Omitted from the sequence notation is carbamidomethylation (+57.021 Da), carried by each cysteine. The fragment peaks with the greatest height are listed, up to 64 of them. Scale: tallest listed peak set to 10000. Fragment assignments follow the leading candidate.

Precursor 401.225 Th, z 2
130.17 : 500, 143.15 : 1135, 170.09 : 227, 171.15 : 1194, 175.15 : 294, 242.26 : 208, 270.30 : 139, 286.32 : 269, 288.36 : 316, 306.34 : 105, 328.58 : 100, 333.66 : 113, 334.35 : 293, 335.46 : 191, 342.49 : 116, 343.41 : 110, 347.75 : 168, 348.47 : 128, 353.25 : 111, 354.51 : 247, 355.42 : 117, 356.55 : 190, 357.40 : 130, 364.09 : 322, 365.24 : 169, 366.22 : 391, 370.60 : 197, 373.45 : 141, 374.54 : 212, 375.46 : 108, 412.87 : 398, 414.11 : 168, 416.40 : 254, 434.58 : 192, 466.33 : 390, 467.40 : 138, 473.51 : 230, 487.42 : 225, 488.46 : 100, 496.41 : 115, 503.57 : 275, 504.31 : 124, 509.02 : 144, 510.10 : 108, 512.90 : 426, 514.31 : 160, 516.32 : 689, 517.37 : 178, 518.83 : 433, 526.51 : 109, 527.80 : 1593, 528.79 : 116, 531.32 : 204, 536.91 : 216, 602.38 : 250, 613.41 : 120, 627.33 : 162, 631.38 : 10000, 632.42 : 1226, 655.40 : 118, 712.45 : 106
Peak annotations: y5 at 631.38, y5 13C at 632.42, b2 at 171.15, a2 at 143.15, y4 at 516.32, y2 at 288.36, y1 at 175.15, b3 at 286.32, y4 13C at 517.37
Peptide matches:
#1 AVDDLLR: 0.95
Elemental formula: C34H60N10O12
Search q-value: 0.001
Taxon: Pseudomonas putida

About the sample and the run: Species: Pseudomonas putida KT2440. Experimental condition: strain: KT2440; material: PHA granules; medium: M63 nitrogen-limited minimal medium with 15 mM sodium octanoate; time: 24 hours; extract: sucrose gradient granule isolation. Peptides were produced with trypsin as the protease. Peptides were fragmented with CID and the spectra were recorded on LTQ Orbitrap Velos. Fragment m/z values are accurate only to about 0.5.